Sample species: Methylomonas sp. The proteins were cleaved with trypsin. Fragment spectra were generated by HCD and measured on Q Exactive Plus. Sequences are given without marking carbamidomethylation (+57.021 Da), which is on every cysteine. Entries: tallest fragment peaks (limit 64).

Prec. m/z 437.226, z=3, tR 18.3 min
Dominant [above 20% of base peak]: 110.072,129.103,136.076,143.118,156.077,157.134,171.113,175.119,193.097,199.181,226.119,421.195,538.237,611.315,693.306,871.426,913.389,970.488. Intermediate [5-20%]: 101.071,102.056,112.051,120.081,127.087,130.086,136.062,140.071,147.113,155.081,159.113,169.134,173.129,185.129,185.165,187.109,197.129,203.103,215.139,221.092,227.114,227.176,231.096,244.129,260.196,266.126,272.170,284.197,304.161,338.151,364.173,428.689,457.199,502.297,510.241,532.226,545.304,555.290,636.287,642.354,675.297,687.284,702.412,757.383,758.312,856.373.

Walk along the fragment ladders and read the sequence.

Precursor m/z 437.226 at 3+ works out to 1308.656 Da neutral mass.

y ladder, starting at 19.018 for water plus a proton, read from the C-terminus:
y1 156.077: +137.059 = H
y2 227.114: +71.037 = A
y3 364.173: +137.059 = H
y4 421.195: +57.022 = G
y6 636.287: +215.092 = a gap consistent with N + T, or Q + S
y7 693.306: +57.019 = G
y8 856.373: +163.067 = Y
y9 913.389: +57.016 = G
Between the last y ion and the whole peptide (MH+): 396.27 = residues left unassigned

b ladder (N-terminus first), start = proton (1.007):
b2 171.113: +170.106 = a gap consistent with A + V, or G + L/I
b3 284.197: +113.084 = L/I

Joining the ladders at b 284.197 and y 913.389: 113.08 = L/I

So far the sequence reads (170.106 Da)LLGYG(215.092 Da)GHAH, with masses in place of the unread parts. I and L are not distinguished.

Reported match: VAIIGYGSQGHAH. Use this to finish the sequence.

170.106 = VA (calculated 170.106)
215.092 = SQ (calculated 215.091)
Total: 1308.657 Da calculated, 1308.656 Da from the precursor.

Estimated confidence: 99%
Matched peaks: 101.071 is imm. Q | 110.072 is imm. H | 136.076 is imm. Y | 143.118 is a2 | 156.077 is y1 | 157.134 is internal AI-CO | 171.113 is b2 | 185.129 is internal AI | 193.097 is internal GY-CO | 199.181 is internal II-CO | 221.092 is internal GY | 227.114 is y2 | 227.176 is internal II | 266.126 is internal GHA | 284.197 is b3 | 338.151 is y7-H2O++ | 364.173 is y3 | 421.195 is y4 | 428.689 is y8++ | 457.199 is y9++ | 532.226 is y5-NH3 | 636.287 is y6 | 675.297 is y7-H2O | 693.306 is y7 | 856.373 is y8 | 913.389 is y9